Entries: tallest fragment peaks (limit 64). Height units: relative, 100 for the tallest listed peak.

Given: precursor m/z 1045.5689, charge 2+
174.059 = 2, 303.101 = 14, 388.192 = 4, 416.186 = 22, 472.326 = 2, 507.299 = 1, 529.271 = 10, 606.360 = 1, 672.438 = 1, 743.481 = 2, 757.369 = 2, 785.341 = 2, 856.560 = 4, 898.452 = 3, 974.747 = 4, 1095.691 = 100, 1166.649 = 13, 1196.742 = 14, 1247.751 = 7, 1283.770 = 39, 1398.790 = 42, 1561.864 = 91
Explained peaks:
mz,ion
472.326,y4
672.438,y6
743.481,y7
856.560,y8
1095.691,y11
1196.742,y12
1283.770,y13
1398.790,y14
1561.864,y15
174.059,b1
303.101,b2
416.186,b3
529.271,b4
388.192,a3
Ranked matches: {"(+42.01)-MELIYDSTPAALATVLLAR": "99%"}
Modifications: acetylation on the N-terminus | Calculated mass: 2089.1129 Da | Mass error: +4.9 ppm | Cleavages seen: 12 of 18 | Observed mass: 2089.123 Da | Order not fixed by the main ion series: P9-A11, T14-V15, L16-R19

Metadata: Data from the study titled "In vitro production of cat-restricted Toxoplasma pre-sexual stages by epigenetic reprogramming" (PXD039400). Species listed for the study: Homo sapiens and Toxoplasma gondii RH. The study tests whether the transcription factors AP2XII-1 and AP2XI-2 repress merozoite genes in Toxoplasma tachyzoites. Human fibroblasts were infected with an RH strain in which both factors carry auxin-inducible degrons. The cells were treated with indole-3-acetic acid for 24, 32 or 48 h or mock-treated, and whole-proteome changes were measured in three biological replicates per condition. Sample details: strain: RH AP2XII-1 mAID / AP2XI-2 mAID; material: infected human foreskin fibroblast cells; genotype: AP2XII-1 and AP2XI-2 conditional double knockdown (auxin-inducible degron); treatment: indole-3-acetic acid (AP2 depletion); time: 48 h; medium: DMEM with 10% fetal bovine serum. Peptides were produced with trypsin as the protease. The instrument used was Q Exactive HF.